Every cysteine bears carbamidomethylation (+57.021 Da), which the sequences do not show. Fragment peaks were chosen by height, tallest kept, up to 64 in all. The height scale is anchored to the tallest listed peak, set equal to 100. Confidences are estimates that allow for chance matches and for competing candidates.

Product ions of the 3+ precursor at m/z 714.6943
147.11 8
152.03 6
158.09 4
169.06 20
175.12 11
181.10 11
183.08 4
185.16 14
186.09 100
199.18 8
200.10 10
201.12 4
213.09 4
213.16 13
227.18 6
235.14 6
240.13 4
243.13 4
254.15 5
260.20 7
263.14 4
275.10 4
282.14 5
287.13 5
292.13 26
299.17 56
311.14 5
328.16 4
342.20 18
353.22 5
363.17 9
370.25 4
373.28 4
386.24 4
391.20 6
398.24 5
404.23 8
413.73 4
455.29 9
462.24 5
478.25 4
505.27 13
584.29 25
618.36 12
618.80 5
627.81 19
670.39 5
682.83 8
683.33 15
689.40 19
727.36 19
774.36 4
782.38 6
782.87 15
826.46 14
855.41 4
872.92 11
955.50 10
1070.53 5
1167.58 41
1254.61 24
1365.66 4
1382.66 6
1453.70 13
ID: GQLVYQAQSPDEHALTSAAR
Confidence in the match: 99%
Theoretical neutral mass: 2141.0501 Da | Mass error: +5.1 ppm | Intensity explained: 82% | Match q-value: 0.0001 | Protein's organism: Caenorhabditis elegans | Neutral mass: 2141.061 Da
Annotated peaks: 158.09 = a2, 169.06 = b2-NH3, 175.12 = y1, 185.16 = int. LV-CO, 186.09 = b2, 200.10 = int. QA, 213.09 = int. PD, 213.16 = int. LV, 235.14 = int. VY-CO, 263.14 = int. VY, 282.14 = b3-NH3, 287.13 = int. AQS, 292.13 = int. YQ, 299.17 = b3, 328.16 = int. QAQ, 363.17 = int. YQA, 370.25 = a4, 391.20 = int. VYQ, 398.24 = b4, 404.23 = y4, 413.73 = y8++, 462.24 = int. VYQA, 478.25 = y9++, 505.27 = y5, 584.29 = y11++, 618.36 = y6, 618.80 = y12-H2O++, 627.81 = y12++, 682.83 = y13-H2O++, 683.33 = y13-NH3++, 689.40 = y7, 727.36 = y14++, 782.38 = y15-H2O++, 782.87 = y15-NH3++, 826.46 = y8, 872.92 = y16++, 955.50 = y9, 1070.53 = y10, 1167.58 = y11, 1254.61 = y12, 1382.66 = y13, 1453.70 = y14

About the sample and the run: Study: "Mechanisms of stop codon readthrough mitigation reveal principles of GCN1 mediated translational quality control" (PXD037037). Species listed for the study: Caenorhabditis elegans and Homo sapiens. The sample was digested using trypsin. Spectra were acquired by HCD fragmentation; the instrument was Q Exactive HF.